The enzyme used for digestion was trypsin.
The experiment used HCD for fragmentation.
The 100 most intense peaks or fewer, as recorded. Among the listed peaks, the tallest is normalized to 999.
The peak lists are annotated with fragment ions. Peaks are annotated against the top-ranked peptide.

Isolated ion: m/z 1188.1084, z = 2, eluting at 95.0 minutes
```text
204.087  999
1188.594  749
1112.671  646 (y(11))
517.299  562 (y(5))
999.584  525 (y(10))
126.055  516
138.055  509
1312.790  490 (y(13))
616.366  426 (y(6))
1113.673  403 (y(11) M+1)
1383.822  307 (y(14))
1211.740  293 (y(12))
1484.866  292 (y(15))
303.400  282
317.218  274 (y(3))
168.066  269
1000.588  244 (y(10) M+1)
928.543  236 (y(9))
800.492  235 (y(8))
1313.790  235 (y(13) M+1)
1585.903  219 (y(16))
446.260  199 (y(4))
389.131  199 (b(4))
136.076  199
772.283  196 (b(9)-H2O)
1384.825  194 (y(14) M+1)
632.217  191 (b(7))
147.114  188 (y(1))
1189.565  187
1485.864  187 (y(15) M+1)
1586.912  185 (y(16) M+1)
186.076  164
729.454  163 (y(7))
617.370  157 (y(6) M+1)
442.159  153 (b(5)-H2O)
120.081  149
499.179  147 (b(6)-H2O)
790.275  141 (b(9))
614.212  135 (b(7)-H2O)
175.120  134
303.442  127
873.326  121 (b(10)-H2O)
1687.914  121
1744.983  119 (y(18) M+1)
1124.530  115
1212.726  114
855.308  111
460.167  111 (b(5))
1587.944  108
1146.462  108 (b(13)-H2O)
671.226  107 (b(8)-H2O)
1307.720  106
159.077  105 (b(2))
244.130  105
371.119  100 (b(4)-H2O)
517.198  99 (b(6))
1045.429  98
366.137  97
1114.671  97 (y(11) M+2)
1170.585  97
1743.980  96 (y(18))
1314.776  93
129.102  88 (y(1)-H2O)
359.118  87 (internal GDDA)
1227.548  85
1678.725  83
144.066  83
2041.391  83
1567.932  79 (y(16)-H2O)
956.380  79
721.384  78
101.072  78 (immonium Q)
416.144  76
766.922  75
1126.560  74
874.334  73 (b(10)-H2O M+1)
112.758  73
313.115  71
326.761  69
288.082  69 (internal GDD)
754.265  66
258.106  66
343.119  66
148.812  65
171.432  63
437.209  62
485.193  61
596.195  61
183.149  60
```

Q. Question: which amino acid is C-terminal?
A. Lysine, symbol K.

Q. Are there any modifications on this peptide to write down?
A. Negative.

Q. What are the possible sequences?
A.
1. TGDDAGDGTTTATVLAQAIVAEGLK, firm, 99%

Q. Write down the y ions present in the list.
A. y1, y3, y4, y5, y6, y7, y8, y9, y10, y11, y12, y13, y14, y15, y16 and y18.

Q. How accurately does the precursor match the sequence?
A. Computed m/z 1188.1005, giving +6.7 ppm error.

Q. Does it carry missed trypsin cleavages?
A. Zero.